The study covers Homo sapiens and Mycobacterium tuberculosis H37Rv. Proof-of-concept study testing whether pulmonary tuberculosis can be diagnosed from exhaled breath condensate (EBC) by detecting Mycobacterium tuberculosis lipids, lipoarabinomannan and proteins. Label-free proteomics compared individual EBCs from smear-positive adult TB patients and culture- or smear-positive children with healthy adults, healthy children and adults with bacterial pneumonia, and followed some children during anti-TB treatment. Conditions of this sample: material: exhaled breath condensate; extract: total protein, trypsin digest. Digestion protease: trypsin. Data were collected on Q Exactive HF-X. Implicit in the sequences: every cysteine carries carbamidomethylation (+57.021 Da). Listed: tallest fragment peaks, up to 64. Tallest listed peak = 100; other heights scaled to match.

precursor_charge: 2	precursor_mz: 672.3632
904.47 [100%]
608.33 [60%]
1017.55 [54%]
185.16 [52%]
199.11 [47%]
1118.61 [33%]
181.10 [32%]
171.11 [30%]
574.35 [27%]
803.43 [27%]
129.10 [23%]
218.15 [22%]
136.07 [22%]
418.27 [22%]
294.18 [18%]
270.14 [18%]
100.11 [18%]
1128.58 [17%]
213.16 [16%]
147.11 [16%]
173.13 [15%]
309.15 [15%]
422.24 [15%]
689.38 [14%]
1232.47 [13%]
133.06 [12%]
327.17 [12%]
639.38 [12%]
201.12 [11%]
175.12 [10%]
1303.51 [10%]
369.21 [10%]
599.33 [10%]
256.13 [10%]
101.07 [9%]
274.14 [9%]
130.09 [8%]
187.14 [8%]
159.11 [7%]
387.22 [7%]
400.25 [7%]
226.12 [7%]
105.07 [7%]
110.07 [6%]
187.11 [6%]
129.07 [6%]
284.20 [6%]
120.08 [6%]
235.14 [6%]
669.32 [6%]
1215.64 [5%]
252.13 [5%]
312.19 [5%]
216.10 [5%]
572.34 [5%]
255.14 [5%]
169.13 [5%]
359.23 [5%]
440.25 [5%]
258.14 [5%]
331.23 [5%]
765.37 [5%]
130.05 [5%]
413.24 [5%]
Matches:
  GAPTITNDGVSIAK [very strong, 99%]
Mods: none; Formula: C57H98N16O21; Theoretical neutral mass: 1342.7092 Da; Explained intensity: 69%; Cleavages seen: 11 of 13; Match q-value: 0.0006; Source protein: Chaperonin GroEL 2 (groEL2, P9WPE7); Protein positions: 44-57; Protein's organism: Mycobacterium tuberculosis; Residues the ladder does not order: G1-A2, G9-V10
Explained peaks: 101.07 a2; 129.07 b2; 129.10 y1-H2O; 130.09 y1-NH3; 147.11 y1; 159.11 internal-VS-CO; 171.11 internal-PT-CO; 181.10 internal-PT-H2O; 187.11 internal-VS; 199.11 internal-PT; 201.12 y2-NH3; 216.10 internal-TN; 218.15 y2; 226.12 b3; 252.13 internal-APT-H2O; 270.14 internal-APT; 294.18 internal-PTI-H2O; 309.15 b4-H2O; 312.19 internal-PTI; 327.17 b4; 331.23 y3; 400.25 y4-H2O; 413.24 internal-PTIT; 418.27 y4; 422.24 b5-H2O; 440.25 b5; 574.35 y6; 599.33 y12-H2O++; 608.33 y12++; 689.38 y7; 803.43 y8; 904.47 y9; 1017.55 y10; 1118.61 y11; 1215.64 y12